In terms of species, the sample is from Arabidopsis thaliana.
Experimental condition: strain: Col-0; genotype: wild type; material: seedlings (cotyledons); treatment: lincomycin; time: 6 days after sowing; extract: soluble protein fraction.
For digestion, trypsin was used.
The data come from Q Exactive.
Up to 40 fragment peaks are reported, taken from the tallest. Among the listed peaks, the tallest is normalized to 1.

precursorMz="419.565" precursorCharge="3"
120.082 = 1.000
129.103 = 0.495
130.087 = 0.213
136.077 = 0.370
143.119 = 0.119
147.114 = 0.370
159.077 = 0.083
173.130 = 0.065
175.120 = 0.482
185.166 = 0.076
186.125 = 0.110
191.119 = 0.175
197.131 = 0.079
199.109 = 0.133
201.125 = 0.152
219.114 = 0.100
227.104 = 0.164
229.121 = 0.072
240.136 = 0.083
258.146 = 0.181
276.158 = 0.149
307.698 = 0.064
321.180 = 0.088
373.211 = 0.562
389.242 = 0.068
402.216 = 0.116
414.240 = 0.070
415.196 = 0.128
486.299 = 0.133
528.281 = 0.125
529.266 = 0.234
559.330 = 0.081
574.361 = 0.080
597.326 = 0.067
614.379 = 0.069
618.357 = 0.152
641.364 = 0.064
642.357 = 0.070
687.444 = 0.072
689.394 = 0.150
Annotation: y1 +K (147.11), y2 +E (276.16), y3 +P (373.21), y4 +L (486.30), b2 +GK (186.13), b4 +VE (414.24), b5 +D (529.27), b6 +I (642.36), y1-H2O (129.10), y1-NH3 (130.09), y2-H2O (258.15), y5-H2O (597.33), b4-NH3++ (199.11)
Match: GKVEDIELPEK
Confidence: high
PTMs: none | Chemical formula: C55H93N13O20 | Intensity explained: 39% | Bond coverage: 8 of 10 | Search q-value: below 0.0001 | Neutral mass: 1255.673 Da